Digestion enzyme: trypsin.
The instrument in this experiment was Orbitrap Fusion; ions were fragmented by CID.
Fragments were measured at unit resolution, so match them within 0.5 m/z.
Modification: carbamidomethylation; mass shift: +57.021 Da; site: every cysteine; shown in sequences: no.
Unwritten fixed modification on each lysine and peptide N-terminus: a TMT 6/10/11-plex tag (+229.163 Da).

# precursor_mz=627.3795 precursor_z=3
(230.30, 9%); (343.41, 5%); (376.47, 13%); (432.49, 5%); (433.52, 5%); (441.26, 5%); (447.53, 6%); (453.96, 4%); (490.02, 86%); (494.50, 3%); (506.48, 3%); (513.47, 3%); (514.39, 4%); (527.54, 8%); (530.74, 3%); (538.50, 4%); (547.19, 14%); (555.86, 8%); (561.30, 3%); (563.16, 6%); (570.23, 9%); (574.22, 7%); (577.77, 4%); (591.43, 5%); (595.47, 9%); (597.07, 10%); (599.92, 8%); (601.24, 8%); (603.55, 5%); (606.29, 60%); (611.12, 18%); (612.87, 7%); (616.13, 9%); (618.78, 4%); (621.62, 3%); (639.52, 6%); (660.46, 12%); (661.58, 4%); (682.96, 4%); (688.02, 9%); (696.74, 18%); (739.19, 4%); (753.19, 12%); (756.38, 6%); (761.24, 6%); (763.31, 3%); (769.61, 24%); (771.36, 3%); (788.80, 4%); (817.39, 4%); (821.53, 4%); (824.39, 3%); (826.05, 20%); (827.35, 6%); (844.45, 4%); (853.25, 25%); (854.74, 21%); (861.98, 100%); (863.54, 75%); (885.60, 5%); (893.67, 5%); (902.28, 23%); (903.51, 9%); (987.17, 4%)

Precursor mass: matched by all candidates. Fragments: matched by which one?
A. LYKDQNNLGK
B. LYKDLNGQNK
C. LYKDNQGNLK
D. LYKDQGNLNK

C, which is LYKDNQGNLK.

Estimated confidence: almost certain, 99%
Explained peaks:
- 376.47: y1
- 603.55: y3
- 660.46: y4
- 902.28: y6
- 769.61: y9^2+
- 343.41: b1
- 506.48: b2
- 863.54: b3
- 490.02: b4^2+
- 547.19: b5^2+
- 611.12: b6^2+
- 639.52: b7^2+
- 696.74: b8^2+
- 753.19: b9^2+
- 661.58: y4 isotope